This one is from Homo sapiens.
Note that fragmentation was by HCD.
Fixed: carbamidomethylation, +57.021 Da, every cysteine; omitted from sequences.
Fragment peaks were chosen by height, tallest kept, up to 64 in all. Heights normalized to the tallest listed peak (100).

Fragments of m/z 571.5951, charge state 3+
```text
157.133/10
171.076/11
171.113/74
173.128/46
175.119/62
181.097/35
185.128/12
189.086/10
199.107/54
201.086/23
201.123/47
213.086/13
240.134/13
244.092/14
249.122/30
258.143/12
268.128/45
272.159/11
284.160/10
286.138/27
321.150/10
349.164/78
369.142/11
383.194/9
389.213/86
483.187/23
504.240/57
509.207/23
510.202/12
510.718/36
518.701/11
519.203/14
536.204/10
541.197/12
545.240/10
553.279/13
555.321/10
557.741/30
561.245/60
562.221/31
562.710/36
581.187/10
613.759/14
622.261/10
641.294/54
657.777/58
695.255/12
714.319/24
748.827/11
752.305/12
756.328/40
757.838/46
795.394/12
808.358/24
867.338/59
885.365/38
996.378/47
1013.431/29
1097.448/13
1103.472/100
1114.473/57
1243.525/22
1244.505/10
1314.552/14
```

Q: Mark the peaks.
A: {"389.213": "y4", "504.240": "y5 +N(+0.98)", "641.294": "y6 +H", "321.150": "y6++", "756.328": "y7 +D", "885.365": "y8 +E", "1013.431": "y9 +Q", "1114.473": "y10 +T", "557.741": "y10++", "1243.525": "y11 +E", "622.261": "y11++", "1314.552": "y12 +A", "657.777": "y12++", "714.319": "y13++ +L", "757.838": "y14++ +S", "808.358": "y15++ +T", "199.107": "b2 +PT", "286.138": "b3 +S", "1097.448": "y10-NH3", "748.827": "y14-H2O++", "181.097": "b2-H2O", "268.128": "b3-H2O", "171.113": "a2", "258.143": "a3", "157.133": "int LA-CO", "171.076": "int TS-H2O", "173.128": "int SL-CO", "185.128": "int LA", "189.086": "int TS", "201.086": "int AE", "201.123": "int SL", "272.159": "int SLA"}

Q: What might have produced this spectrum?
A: PTSLAETQEDHN(+0.98)GGQK 0.99

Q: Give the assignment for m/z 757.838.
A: m/z: 757.838 | Ion: y14++ | Description: the last 14 residues (SLAETQEDHNGGQK), charge 2+

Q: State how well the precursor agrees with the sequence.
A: Error -0.8 ppm vs. calculated m/z 571.5956.